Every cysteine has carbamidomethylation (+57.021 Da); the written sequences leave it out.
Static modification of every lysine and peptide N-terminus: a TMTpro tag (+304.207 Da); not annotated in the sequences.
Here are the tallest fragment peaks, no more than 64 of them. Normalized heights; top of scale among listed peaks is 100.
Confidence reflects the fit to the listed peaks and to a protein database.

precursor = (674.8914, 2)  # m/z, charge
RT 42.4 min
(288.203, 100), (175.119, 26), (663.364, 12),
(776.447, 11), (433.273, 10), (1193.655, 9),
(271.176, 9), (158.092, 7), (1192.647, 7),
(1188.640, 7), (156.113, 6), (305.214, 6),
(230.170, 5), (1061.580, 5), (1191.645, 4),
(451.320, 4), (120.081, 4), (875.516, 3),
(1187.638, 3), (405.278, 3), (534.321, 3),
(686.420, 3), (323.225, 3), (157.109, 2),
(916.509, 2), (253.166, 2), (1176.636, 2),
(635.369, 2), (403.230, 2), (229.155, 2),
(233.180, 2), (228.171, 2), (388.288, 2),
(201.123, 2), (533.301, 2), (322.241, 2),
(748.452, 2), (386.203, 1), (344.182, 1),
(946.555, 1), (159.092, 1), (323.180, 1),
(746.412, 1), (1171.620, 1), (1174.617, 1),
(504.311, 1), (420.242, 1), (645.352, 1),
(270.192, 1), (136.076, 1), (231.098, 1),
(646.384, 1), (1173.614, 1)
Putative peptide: QTELVADLR
Match probability: 99%
Runners-up: none in contention
Modified residues: only the fixed ones; Elemental formula: C52[13C]7H102N14[15N]2O19; Matched intensity: 73%; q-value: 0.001; Organism: Rattus norvegicus; Neutral mass: 1347.768 Da; Stretches of unproven order: none
Marked peaks:
157.109  y1-H2O+
158.092  y1-NH3+
175.119  y1+
231.098  int(TE)
270.192  y2-H2O+
271.176  y2-NH3+
288.203  y2+
305.214  cleaved tag
344.182  int(TEL)
386.203  y3-NH3+
403.230  y3+
405.278  a1+
433.273  b1+
534.321  b2+
635.369  a3+
645.352  b3-H2O+
663.364  b3+
686.420  y6+
748.452  a4+
776.447  b4+
875.516  b5+
916.509  y8+
946.555  b6+
1061.580  b7+

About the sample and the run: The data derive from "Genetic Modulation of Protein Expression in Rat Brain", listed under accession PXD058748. Taxonomy: Rattus norvegicus. The sample: material: whole brain. Peptides were generated by digestion with trypsin. Fragmentation was carried out by HCD, with Orbitrap Fusion as the instrument.